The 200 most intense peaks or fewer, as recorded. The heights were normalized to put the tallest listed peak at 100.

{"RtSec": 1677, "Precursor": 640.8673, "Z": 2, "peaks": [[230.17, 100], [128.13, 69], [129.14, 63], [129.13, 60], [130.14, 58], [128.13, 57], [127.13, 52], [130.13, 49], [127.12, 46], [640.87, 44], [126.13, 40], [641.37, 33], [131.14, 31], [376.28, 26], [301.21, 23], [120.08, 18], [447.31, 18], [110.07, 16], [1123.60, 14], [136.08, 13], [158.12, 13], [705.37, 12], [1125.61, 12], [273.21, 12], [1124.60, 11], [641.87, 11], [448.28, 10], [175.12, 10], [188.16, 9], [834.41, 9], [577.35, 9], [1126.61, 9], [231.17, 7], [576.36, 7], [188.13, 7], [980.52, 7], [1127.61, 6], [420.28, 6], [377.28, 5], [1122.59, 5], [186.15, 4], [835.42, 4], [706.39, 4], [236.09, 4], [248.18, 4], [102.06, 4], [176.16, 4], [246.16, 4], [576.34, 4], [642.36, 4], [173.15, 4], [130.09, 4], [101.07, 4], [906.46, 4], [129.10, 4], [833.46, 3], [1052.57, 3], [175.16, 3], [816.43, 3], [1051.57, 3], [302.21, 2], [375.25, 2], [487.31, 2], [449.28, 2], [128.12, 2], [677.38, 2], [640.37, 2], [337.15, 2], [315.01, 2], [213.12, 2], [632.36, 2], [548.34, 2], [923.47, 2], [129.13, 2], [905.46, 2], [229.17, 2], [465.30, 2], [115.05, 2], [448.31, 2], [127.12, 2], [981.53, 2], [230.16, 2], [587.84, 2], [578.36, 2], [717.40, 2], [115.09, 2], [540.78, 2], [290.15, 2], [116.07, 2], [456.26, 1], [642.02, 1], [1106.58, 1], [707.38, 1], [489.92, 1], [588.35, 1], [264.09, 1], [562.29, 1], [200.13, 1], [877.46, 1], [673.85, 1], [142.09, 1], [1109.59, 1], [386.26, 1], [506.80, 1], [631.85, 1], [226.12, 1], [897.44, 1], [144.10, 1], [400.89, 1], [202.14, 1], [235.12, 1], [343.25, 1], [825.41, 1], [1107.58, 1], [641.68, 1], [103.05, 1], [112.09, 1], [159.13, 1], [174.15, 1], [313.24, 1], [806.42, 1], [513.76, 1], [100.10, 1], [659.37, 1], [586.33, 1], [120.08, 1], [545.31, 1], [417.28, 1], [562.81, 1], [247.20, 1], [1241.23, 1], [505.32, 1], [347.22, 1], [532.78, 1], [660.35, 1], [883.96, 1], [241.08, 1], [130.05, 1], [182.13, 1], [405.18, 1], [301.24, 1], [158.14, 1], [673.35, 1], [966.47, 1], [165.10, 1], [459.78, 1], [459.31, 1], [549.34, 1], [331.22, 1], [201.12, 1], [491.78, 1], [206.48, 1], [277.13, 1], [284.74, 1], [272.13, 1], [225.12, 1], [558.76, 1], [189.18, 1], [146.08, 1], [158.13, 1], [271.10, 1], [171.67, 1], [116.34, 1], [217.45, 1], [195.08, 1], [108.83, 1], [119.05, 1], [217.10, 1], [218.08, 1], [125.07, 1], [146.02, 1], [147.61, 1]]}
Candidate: [TMT6plex]-AFQEEAK[TMT6plex] [firm]
Modifications: a TMT 6/10/11-plex tag on the N-terminus and a TMT 6/10/11-plex tag on K7
Calculated mass: 1279.7178 Da
Mass error: +1.8 ppm
Explained intensity: 75%
Protein: Cytospin-A (Specc1l, Q2KN98)
Residues: 654-660
Species: Mus musculus
Measured neutral mass: 1279.720 Da
Order not fixed by the main ion series: none
Peak annotations:
  230.17 tag ion
  128.13 reporter
  129.14 reporter
  129.13 reporter
  130.14 reporter
  128.13 reporter
  127.13 reporter
  130.13 reporter
  127.12 reporter
  640.87 p++
  126.13 reporter
  641.37 p++ M+1
  131.14 reporter
  376.28 y1
  301.21 b1
  120.08 imm(F)
  447.31 y2
  705.37 b4
  273.21 a1
  641.87 p++ M+2
  448.28 b2
  834.41 b5
  231.17 tag ion M+1
  576.36 y3
  980.52 y6
  420.28 a2
  377.28 y1 M+1
  835.42 b5 M+1
  102.06 imm(E)
  576.34 b3
  642.36 p++ M+3
  101.07 imm(Q)
  833.46 y5
  816.43 y5-NH3
  302.21 b1 M+1
  449.28 b2 M+1
  128.12 reporter
  677.38 a4
  632.36 p-NH3++
  548.34 a3
  129.13 reporter
  905.46 b6
  448.31 y2 M+1
  127.12 reporter
  981.53 y6 M+1
  877.46 a6
  806.42 a5
  405.18 FQE internal
  549.34 a3 M+1

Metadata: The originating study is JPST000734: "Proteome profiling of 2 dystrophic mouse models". The sample was prepared from Mus musculus. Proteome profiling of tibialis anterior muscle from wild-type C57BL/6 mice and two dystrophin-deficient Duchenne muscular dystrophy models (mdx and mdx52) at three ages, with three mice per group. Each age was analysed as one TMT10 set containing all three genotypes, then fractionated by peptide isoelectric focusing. Sample conditions: strain: C57BL/6 background; material: tibialis anterior muscle; health: mixed: healthy and Duchenne muscular dystrophy models; multiplexed genotypes: wild type, mdx, mdx52 (3 mice each); fraction: IEF fraction 53. The proteins underwent trypsin digestion. The instrument in this experiment was Q Exactive; ions were fragmented by HCD.